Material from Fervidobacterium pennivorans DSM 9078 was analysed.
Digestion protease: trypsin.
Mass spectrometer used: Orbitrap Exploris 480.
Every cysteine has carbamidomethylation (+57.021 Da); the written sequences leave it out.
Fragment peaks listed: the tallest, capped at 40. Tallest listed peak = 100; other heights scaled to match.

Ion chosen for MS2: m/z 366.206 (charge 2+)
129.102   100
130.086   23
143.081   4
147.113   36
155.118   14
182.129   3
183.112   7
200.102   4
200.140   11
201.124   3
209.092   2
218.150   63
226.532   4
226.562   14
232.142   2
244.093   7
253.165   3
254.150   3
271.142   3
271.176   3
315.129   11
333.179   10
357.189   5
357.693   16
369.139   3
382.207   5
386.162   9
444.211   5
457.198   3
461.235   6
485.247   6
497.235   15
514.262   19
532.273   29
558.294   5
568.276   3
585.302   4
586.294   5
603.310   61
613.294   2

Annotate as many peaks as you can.
129.10 [y1-H2O]; 218.15 [y2]; 603.31 [y6]; 147.11 [y1]; 532.27 [y5]; 130.09 [y1-NH3]; 514.26 [b5]; 357.69 [precursor-NH3(2+)]; 497.24 [b5-NH3]; 315.13 [internal-AQD]; 200.14 [b2]; 333.18 [y3]; 183.11 [b2-NH3]; 244.09 [internal-QD]; 461.24 [y4]; 444.21 [y4-NH3]; 382.21 [b4-NH3]; 143.08 [internal-AA]; 585.30 [b6]; 200.10 [internal-AQ]; 182.13 [b2-H2O]; 254.15 [b3-NH3]; 253.17 [b3-H2O]; 271.18 [b3]; 568.28 [b6-NH3]; 201.12 [y2-NH3]; 271.14 [internal-AAQ]

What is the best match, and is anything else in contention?
KAAQDAK
Conf.: confident, 99%